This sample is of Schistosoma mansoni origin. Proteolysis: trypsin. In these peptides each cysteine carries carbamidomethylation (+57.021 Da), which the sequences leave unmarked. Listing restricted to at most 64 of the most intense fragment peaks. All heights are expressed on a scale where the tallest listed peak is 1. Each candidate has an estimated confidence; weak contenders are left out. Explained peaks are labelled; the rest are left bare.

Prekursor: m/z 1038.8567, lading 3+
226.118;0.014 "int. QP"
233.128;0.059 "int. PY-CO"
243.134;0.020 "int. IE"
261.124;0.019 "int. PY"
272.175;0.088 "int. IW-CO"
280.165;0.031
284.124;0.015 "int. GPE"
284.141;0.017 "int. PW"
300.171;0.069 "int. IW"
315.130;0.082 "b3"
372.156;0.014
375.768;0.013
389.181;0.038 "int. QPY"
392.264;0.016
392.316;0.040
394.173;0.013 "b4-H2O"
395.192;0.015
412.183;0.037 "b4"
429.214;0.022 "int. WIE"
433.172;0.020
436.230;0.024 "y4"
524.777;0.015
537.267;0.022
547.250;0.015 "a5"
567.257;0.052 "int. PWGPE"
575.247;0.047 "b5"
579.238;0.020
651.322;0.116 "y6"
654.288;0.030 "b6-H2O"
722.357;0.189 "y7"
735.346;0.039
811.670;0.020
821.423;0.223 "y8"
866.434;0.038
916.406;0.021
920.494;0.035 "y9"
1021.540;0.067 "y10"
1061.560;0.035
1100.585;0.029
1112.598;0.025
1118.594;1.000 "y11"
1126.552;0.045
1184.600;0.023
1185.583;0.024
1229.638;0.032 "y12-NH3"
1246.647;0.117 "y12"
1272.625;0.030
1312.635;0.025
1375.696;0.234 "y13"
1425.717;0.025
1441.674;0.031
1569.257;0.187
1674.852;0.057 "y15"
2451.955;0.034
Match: ADQPYPWGPESVIWIEQPTVVASQGFGR, probable
PTMs: none; Calculated monoisotopic mass: 3113.5247 Da; Precursor error: +7.6 ppm; Bonds covered: 13 of 27; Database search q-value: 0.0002; Protein: Fascin, putative (C4QKQ7); Neutral mass: 3113.548 Da; Order not shown by the fragments: A1-Q3, P6-I13, W14-I15, S23-Q24, G25-R28